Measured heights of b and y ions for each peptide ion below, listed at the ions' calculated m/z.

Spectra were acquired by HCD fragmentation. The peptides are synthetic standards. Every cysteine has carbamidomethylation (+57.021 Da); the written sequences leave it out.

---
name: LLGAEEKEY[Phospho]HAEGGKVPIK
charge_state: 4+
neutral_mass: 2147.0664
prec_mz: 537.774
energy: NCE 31
peaks:
  147.113: 9  # y1
  227.175: 7  # b2
  260.197: 1  # y2
  357.250: 7  # y3
  555.606: 2  # y14^3+
  598.620: 5  # y15^3+
  622.300: 4  # y16^3+
  639.816: 5  # y11^2+
  641.307: 100  # y17^3+
  679.001: 39  # y18^3+
  698.456: 5  # y7
  704.337: 4  # y12^2+
  768.385: 4  # y13^2+
  827.499: 4  # y8
  832.906: 4  # y14^2+
  897.427: 2  # y15^2+
  898.536: 3  # y9

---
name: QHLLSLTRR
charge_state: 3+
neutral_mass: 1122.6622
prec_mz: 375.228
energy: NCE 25
peaks:
  175.119: 8  # y1
  266.125: 2  # b2
  273.180: 2  # y4^2+
  316.696: 17  # y5^2+
  373.238: 53  # y6^2+
  429.780: 100  # y7^2+
  432.268: 2  # y3
  475.283: 3  # b8^2+
  498.309: 12  # y8^2+
  632.384: 2  # y5

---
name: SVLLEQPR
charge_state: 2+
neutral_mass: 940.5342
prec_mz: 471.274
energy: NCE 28
peaks:
  175.119: 2  # y1
  187.108: 55  # b2
  272.172: 11  # y2
  300.192: 31  # b3
  321.682: 3  # y5^2+
  378.224: 19  # y6^2+
  400.230: 18  # y3
  413.276: 3  # b4
  529.273: 78  # y4
  642.357: 75  # y5
  755.441: 100  # y6

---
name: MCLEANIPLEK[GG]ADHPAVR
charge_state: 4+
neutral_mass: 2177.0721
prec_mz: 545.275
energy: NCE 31
peaks:
  175.119: 5  # y1
  221.642: 3  # y4^2+
  292.078: 9  # b2
  345.224: 2  # y3
  405.162: 4  # b3
  442.277: 18  # y4
  449.577: 35  # y11^3+
  504.273: 6  # y8^2+
  534.205: 5  # b4
  568.794: 12  # y9^2+
  579.336: 12  # y5
  605.242: 6  # b5
  625.336: 14  # y10^2+
  673.862: 100  # y11^2+
  694.363: 5  # y6
  719.285: 15  # b6
  730.404: 3  # y12^2+
  765.400: 6  # y7
  787.426: 1  # y13^2+
  822.944: 4  # y14^2+
  832.369: 4  # b7
  887.466: 2  # y15^2+
  1007.538: 3  # y8
  1136.581: 3  # y9

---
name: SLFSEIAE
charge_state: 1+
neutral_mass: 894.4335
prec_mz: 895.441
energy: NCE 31
peaks:
  148.060: 45  # y1
  201.123: 93  # b2
  219.098: 30  # y2
  332.182: 15  # y3
  348.192: 100  # b3
  435.224: 34  # b4
  564.266: 56  # b5
  677.350: 17  # b6

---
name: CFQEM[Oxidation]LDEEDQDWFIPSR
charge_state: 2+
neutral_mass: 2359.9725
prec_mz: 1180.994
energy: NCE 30
peaks:
  175.119: 5  # y1
  262.151: 1  # y2
  308.106: 7  # b2
  359.204: 100  # y3
  436.165: 9  # b3
  472.288: 19  # y4
  565.208: 5  # b4
  619.356: 10  # y5
  712.243: 4  # b5
  805.436: 10  # y6
  825.327: 1  # b6
  920.462: 4  # y7
  940.354: 1  # b7
  1048.521: 4  # y8
  1163.548: 6  # y9
  1292.591: 4  # y10
  1313.466: 1  # b10
  1421.633: 6  # y11
  1536.660: 8  # y12
  1649.744: 3  # y13

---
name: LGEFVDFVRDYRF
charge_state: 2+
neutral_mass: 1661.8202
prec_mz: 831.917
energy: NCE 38
peaks:
  166.086: 2  # y1
  171.113: 21  # b2
  300.155: 34  # b3
  322.187: 4  # y2
  428.227: 25  # y6^2+
  447.224: 9  # b4
  485.251: 100  # y3
  501.761: 35  # y7^2+
  546.292: 2  # b5
  559.275: 2  # y8^2+
  600.278: 6  # y4
  608.809: 6  # y9^2+
  661.319: 3  # b6
  682.343: 7  # y10^2+
  749.378: 4  # b12^2+
  775.375: 2  # y12^2+
  855.447: 2  # y6
  1002.516: 1  # y7
  1063.557: 5  # b9
  1117.542: 1  # y8
  1178.584: 43  # b10
  1341.647: 1  # b11